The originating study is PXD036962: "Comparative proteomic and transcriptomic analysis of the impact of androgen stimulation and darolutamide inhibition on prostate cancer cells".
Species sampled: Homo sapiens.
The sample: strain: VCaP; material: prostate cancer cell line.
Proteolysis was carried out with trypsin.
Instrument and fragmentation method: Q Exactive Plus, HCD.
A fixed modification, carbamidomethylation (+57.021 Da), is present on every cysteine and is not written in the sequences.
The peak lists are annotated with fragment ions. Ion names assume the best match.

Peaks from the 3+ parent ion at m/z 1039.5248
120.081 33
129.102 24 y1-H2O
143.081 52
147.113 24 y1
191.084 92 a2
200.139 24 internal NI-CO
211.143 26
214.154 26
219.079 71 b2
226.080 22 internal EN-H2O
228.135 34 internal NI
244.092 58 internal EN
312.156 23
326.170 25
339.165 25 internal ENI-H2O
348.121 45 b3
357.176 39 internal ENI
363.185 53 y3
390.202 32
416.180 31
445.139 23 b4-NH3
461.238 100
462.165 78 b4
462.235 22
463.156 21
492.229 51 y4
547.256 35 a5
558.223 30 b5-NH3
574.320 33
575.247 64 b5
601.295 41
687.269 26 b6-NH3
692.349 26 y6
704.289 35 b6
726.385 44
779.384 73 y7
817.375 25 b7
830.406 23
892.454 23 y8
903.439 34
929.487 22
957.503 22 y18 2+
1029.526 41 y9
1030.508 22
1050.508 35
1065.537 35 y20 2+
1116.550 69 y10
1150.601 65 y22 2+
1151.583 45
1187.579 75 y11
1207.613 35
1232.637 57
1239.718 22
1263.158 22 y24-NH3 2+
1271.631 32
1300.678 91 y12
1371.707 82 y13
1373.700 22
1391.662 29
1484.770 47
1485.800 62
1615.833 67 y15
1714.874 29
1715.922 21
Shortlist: {"SMENIELGLSEAQVMLALASHLSTVESEK": 0.99}
Modified residues: none | Calculated mass: 3115.5417 Da | Explained intensity: 60% | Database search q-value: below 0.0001 | Protein: Kinesin light chain 4 (KLC4, Q9NSK0) | Protein positions: 74-102 | Residues the ladder does not order: S1-M2, G8-L9, S10-E11, A12-V14, M15-L16, T24-V25, S27-E28